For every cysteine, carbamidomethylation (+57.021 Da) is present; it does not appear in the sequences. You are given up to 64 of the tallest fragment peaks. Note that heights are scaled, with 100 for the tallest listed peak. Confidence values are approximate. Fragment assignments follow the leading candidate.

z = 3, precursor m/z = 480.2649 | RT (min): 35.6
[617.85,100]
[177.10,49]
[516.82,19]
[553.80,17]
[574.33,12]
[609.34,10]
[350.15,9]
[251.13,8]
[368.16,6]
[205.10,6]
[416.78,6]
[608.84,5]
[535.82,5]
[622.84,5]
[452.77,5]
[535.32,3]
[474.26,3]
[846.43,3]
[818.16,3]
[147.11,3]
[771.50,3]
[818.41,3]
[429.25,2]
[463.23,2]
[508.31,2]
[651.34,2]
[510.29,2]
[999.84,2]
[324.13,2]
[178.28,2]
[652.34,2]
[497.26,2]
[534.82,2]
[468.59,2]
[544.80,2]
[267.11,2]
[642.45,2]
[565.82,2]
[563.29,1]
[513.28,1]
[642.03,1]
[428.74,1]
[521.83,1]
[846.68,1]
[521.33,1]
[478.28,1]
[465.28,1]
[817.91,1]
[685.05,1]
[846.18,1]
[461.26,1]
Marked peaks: y1 147.11, y6 2+ 416.78, y8 2+ 516.82, y9 2+ 574.33, y10 2+ 617.85, y11 3+ 461.26, b2 205.10, y8-NH3 2+ 508.31, y9-NH3 2+ 565.82, y10-H2O 2+ 608.84, y10-NH3 2+ 609.34, a2 177.10, precursor-H2O 3+ 474.26
Ranked matches:
* GFSDAEIRRFIK [90%]
Observed mass: 1437.773 Da
Residues whose order the peaks leave open: A5-E6, I7-I11

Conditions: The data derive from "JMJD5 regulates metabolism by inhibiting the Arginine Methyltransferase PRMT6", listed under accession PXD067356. The study's record names Homo sapiens and Mus musculus. Experimental condition: genotype: JMJD5 wild type. The protein sample was treated with trypsin for digestion. Acquired on Orbitrap Fusion Lumos with HCD.